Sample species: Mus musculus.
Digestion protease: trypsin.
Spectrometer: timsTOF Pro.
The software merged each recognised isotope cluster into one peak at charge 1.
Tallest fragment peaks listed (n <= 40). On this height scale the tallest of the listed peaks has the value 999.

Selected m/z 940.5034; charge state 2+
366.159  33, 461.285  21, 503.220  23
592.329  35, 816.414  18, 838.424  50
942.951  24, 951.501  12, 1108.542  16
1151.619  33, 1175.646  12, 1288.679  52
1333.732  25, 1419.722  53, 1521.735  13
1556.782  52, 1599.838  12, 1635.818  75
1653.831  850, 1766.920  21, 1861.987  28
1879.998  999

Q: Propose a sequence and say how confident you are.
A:
#1 LIPHMHSIIQYMLQR	near certain

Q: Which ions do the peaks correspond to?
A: y6 = 838.424, y7 = 951.501, y9 = 1151.619, y10 = 1288.679, y11 = 1419.722, y12 = 1556.782, y13 = 1653.831, y14 = 1766.920, b4 = 461.285, b5 = 592.329, b7 = 816.414, y13-H2O = 1635.818, prec = 1879.998, int(PHM) = 366.159, int(PHMH) = 503.220

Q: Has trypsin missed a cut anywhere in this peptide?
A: Count: 0.

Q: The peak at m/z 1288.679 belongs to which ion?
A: For m/z 1288.679, the assignment is y10: the last 10 residues (HSIIQYMLQR), charge 1+.

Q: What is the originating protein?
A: Transportin-2 (Tnpo2, Q99LG2), residues 248 to 262.

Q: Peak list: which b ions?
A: b4, b5 and b7.